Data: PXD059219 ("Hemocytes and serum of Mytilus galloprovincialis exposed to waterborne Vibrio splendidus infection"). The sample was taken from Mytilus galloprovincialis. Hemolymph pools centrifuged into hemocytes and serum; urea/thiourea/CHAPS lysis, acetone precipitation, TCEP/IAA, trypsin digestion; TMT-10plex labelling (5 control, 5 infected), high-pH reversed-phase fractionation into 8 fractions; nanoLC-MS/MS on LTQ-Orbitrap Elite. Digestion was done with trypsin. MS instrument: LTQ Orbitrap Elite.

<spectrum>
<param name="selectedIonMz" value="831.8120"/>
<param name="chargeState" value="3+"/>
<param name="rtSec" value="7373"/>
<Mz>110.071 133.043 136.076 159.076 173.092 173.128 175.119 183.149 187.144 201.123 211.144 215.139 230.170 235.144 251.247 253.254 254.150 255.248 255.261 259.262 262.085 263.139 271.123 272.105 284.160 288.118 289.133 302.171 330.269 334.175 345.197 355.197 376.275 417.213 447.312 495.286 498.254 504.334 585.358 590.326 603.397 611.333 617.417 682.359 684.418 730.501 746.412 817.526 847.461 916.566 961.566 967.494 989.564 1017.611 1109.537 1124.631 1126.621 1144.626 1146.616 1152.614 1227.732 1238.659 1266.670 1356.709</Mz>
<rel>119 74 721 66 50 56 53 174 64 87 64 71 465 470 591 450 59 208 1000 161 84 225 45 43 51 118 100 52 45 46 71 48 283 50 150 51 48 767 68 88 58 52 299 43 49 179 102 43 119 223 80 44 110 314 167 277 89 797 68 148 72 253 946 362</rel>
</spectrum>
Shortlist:
  [TMT6plex]-DK[TMT6plex]EGTYNPITGELIGAK[TMT6plex], 0.99
Mass error: +1.9 ppm
Bond coverage: 11 of 16
Protein's organism: Mytilus galloprovincialis
Measured neutral mass: 2492.414 Da
Ion assignments:
b(7): 1266.670
y(3): 504.334
imm Y: 136.076
cleaved tag: 230.170
y(8): 1017.611
y(4): 617.417
y(1): 376.275
y(7): 916.566
y(5): 730.501
y(2): 447.312
int. EGT: 288.118
b(5): 989.564
a(5): 961.566
b(1): 345.197
b(5)++: 495.286
int. PITGE: 498.254
b(8)++: 682.359